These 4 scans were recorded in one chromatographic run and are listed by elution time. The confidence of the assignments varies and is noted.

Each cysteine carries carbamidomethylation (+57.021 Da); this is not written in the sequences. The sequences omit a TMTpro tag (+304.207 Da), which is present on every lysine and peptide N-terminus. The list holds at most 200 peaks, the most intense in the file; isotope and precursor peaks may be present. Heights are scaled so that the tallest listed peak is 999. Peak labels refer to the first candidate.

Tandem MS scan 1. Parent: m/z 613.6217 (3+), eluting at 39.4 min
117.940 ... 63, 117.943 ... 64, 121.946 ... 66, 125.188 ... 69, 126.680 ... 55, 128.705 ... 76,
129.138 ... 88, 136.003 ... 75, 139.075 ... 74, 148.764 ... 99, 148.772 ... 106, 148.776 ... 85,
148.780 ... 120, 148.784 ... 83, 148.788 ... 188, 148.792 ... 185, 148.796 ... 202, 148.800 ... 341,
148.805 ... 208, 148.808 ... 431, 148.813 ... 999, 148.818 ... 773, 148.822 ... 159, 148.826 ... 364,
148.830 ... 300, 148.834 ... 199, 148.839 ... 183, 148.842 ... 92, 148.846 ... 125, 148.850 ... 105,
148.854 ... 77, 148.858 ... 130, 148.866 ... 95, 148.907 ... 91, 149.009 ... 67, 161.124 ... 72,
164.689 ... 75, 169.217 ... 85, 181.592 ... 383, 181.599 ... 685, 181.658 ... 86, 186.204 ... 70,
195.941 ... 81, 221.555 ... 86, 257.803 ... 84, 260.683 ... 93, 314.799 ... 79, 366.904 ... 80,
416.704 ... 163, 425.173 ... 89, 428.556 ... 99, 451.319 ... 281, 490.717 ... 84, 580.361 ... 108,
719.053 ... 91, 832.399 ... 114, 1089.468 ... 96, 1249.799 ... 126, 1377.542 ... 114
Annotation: nothing assigned
Matches: unknown

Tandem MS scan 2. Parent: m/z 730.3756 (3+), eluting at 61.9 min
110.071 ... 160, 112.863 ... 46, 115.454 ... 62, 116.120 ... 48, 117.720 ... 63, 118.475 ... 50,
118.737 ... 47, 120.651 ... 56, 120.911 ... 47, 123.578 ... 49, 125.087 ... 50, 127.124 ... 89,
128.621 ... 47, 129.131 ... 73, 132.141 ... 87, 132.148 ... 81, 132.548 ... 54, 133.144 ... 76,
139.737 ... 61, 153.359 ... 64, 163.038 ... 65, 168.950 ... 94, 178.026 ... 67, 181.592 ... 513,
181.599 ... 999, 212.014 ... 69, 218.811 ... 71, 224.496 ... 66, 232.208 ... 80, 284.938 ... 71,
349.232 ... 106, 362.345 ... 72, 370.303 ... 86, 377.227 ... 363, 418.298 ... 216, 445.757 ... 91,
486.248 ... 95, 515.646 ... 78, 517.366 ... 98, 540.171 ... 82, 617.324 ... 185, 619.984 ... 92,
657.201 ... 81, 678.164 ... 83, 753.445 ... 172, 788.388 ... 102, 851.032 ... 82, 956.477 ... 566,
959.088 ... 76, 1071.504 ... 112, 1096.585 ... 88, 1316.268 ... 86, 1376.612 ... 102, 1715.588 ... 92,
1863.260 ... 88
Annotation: nothing assigned
Matches: unassigned

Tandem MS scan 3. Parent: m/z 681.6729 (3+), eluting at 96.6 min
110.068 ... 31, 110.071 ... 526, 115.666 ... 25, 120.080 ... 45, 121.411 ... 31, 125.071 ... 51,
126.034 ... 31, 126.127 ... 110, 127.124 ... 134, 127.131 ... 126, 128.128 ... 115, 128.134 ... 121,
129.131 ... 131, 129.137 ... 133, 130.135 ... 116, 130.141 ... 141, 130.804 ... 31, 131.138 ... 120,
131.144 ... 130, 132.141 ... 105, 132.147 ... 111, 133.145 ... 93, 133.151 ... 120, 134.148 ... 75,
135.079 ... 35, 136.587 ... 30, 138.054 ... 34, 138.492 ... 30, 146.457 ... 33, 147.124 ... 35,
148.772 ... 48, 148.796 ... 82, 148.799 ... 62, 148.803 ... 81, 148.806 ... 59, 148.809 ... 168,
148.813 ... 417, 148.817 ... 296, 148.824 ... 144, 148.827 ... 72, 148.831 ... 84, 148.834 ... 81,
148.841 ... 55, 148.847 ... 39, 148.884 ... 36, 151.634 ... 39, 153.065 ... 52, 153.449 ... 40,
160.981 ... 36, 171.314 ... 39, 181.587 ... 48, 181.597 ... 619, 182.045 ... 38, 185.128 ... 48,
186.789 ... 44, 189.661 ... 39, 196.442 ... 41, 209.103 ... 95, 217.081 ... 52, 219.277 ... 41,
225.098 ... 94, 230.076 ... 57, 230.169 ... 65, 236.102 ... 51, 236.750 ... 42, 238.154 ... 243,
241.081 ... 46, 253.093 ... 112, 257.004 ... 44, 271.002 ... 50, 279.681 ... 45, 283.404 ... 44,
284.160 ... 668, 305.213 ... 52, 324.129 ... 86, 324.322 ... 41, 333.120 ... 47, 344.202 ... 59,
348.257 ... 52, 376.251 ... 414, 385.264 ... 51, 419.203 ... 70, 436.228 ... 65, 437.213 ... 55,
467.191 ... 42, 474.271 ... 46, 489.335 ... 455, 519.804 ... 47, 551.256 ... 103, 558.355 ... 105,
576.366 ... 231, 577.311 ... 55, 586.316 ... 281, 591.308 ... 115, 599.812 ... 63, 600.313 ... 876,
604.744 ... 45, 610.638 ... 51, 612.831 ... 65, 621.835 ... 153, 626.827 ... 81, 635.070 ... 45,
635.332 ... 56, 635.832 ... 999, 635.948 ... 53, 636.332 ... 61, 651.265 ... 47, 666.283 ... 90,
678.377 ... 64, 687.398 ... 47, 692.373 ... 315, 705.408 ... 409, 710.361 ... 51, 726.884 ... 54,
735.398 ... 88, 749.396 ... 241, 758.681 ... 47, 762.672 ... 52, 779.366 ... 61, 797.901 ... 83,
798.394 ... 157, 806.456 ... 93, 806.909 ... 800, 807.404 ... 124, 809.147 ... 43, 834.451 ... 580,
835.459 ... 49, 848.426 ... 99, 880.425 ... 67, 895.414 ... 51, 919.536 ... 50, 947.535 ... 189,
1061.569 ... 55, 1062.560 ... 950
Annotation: nothing assigned
Matches: no reliable match

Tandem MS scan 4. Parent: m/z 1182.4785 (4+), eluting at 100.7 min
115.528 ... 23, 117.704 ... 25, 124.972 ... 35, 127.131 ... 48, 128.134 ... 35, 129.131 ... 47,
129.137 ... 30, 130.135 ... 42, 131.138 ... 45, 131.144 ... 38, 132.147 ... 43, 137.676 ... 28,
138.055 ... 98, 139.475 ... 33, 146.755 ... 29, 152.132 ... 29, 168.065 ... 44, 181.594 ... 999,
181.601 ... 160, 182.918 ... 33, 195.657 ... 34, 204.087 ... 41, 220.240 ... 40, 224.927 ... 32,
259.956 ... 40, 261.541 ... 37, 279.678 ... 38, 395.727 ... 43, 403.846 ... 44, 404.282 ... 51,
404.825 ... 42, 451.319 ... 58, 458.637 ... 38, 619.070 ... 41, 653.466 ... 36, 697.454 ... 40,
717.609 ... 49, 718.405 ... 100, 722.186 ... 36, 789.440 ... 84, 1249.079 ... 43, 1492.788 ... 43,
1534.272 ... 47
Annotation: nothing assigned
Matches: not identified

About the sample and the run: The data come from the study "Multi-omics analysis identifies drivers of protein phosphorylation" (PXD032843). This one is from Mus musculus. The study asks which genetic factors drive protein phosphorylation across genetically diverse mice. Heart, kidney and liver from one male and one female mouse of each of 58 Collaborative Cross strains were profiled for proteins, phosphopeptides and transcripts. Phosphorylation QTL were mapped and mediation analysis identified kinases and other regulators. Each run is a TMT multiplex of many mice. Conditions of this sample: strain: Collaborative Cross strains (mixed in multiplex); material: heart; treatment: fasted 6 hours; extract: Fe-NTA phosphopeptide enrichment; multiplexed samples: male and female mice of 58 Collaborative Cross strains plus pooled reference. Protease: trypsin. Tandem mass spectra were obtained by HCD.